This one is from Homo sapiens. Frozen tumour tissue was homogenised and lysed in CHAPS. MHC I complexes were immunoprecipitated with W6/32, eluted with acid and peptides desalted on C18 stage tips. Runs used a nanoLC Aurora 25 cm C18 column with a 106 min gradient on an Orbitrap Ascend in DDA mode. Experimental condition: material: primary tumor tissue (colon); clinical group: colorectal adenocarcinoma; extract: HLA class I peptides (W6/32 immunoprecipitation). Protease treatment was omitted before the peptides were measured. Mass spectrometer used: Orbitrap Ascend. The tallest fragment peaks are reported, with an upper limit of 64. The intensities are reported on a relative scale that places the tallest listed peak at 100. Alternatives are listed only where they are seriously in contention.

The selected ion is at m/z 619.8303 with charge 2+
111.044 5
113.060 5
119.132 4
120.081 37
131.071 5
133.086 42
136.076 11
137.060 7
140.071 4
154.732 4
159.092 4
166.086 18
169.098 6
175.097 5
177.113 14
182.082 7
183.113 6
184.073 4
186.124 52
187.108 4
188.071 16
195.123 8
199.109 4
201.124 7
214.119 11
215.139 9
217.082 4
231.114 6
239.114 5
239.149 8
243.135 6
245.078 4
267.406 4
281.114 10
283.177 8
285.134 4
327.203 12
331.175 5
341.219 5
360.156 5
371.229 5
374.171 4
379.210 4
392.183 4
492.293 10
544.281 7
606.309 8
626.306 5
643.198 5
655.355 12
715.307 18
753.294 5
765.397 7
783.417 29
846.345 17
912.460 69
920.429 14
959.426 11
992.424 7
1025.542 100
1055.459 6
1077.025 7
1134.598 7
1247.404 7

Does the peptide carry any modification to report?
No, none to report.

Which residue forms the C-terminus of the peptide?
Phenylalanine (F).

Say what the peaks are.
166.086 → y1 +F
379.210 → y3 +GR
492.293 → y4 +I
655.355 → y5 +Y
783.417 → y6 +Q
912.460 → y7 +E
1025.542 → y8 +I
214.119 → b2 +NV
327.203 → b3 +I
186.124 → a2
215.139 → int. IE-CO
243.135 → int. IE
120.081 → imm F
136.076 → imm Y

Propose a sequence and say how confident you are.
{"NVIEQYIGRF": "firm, 99%"}

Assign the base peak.
The annotation at m/z 1025.542 is y8, which stands for the last 8 residues (IEQYIGRF), charge 1+.